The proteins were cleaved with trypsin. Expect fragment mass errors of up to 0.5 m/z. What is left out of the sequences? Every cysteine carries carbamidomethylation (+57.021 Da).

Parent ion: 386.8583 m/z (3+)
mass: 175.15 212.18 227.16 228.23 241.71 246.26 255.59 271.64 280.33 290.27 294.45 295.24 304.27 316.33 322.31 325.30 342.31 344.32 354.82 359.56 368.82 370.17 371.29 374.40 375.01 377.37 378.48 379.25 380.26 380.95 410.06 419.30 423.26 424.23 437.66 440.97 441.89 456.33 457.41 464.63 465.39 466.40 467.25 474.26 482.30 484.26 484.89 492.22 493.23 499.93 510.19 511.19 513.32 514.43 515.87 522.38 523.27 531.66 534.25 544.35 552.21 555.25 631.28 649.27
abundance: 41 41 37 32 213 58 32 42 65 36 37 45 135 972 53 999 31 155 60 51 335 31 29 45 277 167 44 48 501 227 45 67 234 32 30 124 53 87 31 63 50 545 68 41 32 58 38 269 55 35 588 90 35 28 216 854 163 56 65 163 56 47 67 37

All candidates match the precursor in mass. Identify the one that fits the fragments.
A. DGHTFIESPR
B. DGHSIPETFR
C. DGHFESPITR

Option B. Tally of matched b and y ions: 4 for A, 13 for B and 4 for C.

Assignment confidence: strong
Ions assigned: y1 = 175.15, b6^2 or y2-H2O = 304.27, y2 = 322.31, y5^2 = 325.30, b7^2 = 368.82, precursor-H2O^3 = 380.95, y3 = 423.26, y3+i = 424.23, b5-H2O = 492.22, b5-H2O+i = 493.23, b5 = 510.19, b5+i = 511.19, y9^2 = 522.38, y4 = 552.21, y5 = 649.27